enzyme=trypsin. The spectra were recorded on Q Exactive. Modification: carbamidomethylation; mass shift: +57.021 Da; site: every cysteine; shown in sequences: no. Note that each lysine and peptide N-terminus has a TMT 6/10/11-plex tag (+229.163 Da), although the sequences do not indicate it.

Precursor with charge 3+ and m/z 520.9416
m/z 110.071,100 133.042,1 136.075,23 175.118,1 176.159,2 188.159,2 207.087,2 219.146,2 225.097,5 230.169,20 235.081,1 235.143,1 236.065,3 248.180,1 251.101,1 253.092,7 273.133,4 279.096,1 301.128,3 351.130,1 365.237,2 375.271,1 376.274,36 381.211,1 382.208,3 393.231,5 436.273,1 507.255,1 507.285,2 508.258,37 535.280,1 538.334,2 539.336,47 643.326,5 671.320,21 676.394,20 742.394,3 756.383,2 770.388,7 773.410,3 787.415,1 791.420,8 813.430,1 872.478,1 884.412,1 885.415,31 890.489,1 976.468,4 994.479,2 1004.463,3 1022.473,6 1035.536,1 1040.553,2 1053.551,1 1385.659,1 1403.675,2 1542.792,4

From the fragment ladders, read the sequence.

The 3+ precursor ion, m/z 520.9416, has neutral mass 1559.803 Da.

The y series goes from the C-terminus, and its starting value is water plus a proton (19.018):
y1 376.274: +357.256 = K(+229.16)
y2 539.336: +163.062 = Y
y3 676.394: +137.058 = H
y4 791.420: +115.026 = D
y5 890.489: +99.069 = V
y6 1053.551: +163.062 = Y
From the last y ion up to MH+: 507.26 = a gap that could be D + Y, or F + M, after taking off the terminal +229.16

b ladder, read from the N-terminal end, beginning with a proton (1.007):
b1 393.231: +392.224 = Y with the terminal +229.16
b2 508.258: +115.027 = D
b3 671.320: +163.062 = Y
b4 770.388: +99.068 = V
b5 885.415: +115.027 = D
b6 1022.473: +137.058 = H
Between the last b ion and the whole peptide (MH+ - H2O): 520.33 = a gap that could be K(+229.16) + Y

The spectrum matches YDYVDHYK, whose calculated mass is 1559.803 Da.

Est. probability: 0.99
Marked peaks:
imm. H	110.071
imm. Y	136.075
internal DH-CO	225.097
tag ion	230.169
internal DY-CO	251.101
internal DH	253.092
internal HY-CO	273.133
internal DY	279.096
internal HY	301.128
a1	365.237
y1	376.274
b1	393.231
b2	508.258
y2	539.336
a3	643.326
b3	671.320
y3	676.394
a4	742.394
b4	770.388
y4-H2O	773.410
y4	791.420
y5-H2O	872.478
b5	885.415
y5	890.489
a6	994.479
b6-H2O	1004.463
b6	1022.473
y6-H2O	1035.536
y6	1053.551